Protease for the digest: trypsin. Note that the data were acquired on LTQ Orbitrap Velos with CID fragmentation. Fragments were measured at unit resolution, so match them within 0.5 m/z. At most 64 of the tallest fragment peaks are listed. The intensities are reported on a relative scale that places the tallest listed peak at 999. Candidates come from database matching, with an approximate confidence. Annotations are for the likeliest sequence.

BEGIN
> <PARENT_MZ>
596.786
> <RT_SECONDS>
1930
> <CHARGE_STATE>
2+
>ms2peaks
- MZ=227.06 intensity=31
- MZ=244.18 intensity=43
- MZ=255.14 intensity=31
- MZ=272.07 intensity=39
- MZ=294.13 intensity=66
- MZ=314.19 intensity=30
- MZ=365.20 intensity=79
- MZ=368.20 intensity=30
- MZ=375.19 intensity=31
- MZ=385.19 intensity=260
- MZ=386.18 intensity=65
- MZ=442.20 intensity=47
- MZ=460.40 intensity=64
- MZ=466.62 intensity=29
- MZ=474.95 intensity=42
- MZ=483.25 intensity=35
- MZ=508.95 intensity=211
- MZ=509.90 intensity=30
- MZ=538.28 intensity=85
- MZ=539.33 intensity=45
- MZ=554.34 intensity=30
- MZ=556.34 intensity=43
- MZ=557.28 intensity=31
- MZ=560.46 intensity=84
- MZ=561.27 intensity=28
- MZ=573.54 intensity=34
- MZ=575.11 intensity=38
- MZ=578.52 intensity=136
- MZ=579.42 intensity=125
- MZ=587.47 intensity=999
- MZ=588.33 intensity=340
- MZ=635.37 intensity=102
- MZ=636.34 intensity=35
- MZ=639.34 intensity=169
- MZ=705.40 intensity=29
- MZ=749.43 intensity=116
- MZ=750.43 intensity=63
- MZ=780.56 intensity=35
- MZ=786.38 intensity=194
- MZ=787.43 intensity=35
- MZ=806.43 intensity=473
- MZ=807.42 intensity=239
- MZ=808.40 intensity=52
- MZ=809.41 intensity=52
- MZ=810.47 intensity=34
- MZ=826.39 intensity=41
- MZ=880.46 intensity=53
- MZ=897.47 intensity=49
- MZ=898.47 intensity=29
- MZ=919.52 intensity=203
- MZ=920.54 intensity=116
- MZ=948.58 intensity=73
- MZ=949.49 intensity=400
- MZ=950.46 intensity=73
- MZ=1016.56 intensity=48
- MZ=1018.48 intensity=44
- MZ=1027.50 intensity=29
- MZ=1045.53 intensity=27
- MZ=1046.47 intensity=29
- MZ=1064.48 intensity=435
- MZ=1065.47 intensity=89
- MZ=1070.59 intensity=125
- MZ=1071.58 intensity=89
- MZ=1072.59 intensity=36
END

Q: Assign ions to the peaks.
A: 227.06 (b_2-NH3) | 244.18 (b_2) | 375.19 (y_3) | 538.28 (y_4) | 554.34 (b_4) | 587.47 (prec-H2O^2+) | 639.34 (y_5) | 786.38 (y_6) | 787.43 (y_6 M+1) | 949.49 (y_7) | 950.46 (y_7 M+1) | 1018.48 (b_8) | 1046.47 (y_8-H2O) | 1064.48 (y_8) | 1065.47 (y_8 M+1)

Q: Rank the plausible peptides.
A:
- KDYFTYAER: 0.99